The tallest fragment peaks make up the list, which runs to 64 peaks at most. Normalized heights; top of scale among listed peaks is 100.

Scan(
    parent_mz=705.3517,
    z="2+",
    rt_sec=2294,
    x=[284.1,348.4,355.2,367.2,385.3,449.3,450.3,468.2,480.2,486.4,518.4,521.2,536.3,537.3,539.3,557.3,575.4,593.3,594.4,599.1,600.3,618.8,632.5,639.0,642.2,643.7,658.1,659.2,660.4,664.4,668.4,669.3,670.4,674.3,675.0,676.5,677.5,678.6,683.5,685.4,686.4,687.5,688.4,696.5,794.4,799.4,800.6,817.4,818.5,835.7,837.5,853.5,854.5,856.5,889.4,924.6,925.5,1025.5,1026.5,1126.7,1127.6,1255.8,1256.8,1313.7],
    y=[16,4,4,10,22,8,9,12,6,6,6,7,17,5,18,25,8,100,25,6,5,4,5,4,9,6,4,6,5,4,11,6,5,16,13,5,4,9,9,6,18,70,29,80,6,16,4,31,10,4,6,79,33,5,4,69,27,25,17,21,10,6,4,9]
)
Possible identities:
#1 PGETTAFIGSTGSGK - firm, 99%
Modified residues: none; Elemental formula: C60H96N16O23; Matched intensity: 70%; Bond coverage: 8 of 14
Ion assignments: 593.3 (y7+), 696.5 (prec-H2O++), 853.5 (y9+), 924.6 (y10+), 854.5 (y9+ M+1), 817.4 (b8+), 925.5 (y10+ M+1), 1025.5 (y11+), 557.3 (b6+), 594.4 (y7+ M+1), 385.3 (b4+), 1126.7 (y12+), 539.3 (b6-H2O+), 686.4 (b7-H2O+), 1026.5 (y11+ M+1), 536.3 (y6+), 284.1 (b3+), 799.4 (b8-H2O+), 468.2 (b5-H2O+), 818.5 (b8+ M+1), 1127.6 (y12+ M+1), 367.2 (b4-H2O+), 449.3 (y5+), 518.4 (y6-H2O+), 486.4 (b5+), 537.3 (y6+ M+1), 856.5 (b9-H2O+), 676.5 (a7+), 800.6 (b8-H2O+ M+1), 348.4 (y4+)

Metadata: The sample is from Clostridioides difficile 050-P50-2011. The sample: material: cells (cytoplasmic proteome); genotype: wild type; treatment: high iron; dose: 15 µM iron; time: exponential growth phase; medium: Clostridium difficile minimal medium (CDMM). Digestion of the proteins employed trypsin. Mass spectrometer LTQ Orbitrap Elite, fragmentation CID. MS2 resolution: low (0.5 m/z tolerance).